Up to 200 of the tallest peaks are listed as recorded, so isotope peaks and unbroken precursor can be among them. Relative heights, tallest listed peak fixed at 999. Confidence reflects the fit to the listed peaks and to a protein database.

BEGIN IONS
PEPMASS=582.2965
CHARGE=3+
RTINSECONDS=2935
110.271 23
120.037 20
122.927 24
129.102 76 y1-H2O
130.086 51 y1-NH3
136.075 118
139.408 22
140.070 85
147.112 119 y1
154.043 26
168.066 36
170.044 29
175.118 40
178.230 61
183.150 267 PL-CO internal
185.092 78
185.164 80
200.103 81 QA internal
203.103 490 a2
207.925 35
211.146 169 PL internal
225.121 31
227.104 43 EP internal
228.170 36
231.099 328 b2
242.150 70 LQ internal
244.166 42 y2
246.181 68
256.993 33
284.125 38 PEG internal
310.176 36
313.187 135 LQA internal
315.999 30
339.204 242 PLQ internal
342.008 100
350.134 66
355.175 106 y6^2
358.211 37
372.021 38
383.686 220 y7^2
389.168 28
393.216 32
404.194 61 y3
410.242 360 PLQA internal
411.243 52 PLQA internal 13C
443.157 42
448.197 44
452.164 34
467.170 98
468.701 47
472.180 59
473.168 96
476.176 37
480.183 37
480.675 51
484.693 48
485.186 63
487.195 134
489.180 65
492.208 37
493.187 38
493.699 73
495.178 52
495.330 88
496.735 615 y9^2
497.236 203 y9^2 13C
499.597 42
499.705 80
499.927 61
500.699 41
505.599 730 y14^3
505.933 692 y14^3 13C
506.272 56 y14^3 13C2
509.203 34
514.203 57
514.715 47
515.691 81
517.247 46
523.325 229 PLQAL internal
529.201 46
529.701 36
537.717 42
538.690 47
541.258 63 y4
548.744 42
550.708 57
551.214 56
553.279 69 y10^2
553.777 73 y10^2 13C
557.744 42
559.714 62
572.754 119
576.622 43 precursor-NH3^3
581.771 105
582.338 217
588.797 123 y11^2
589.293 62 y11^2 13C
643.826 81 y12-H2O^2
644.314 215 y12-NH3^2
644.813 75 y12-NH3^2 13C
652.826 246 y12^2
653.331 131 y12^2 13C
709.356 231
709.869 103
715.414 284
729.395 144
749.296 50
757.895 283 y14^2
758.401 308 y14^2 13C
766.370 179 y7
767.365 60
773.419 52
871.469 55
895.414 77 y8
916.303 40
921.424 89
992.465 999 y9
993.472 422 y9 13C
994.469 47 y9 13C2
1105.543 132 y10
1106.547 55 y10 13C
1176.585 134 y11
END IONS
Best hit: TEPLQALPEGPAHC[+57.0215]PK
ID confidence: very high, 99%
Modifications: carbamidomethylation on C14; Elemental formula: C76H121N21O24S; Error: +3.6 ppm; Matched intensity: 66%; Cleavages seen: 12 of 15; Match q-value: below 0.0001; Protein: Protein dispatched homolog 2 (Disp2, Q8CIP5); Observed mass: 1743.868 Da; Residues whose order the peaks leave open: T1-E2, P3-L4, P11-A12

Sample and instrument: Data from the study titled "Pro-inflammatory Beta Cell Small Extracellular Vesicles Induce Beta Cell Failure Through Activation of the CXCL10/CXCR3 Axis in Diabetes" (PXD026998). Sample from Mus musculus. Sample details: strain: MIN6; material: small extracellular vesicles from beta cells. The enzyme used for digestion was trypsin. MS/MS on Orbitrap Fusion Lumos, fragmentation by HCD.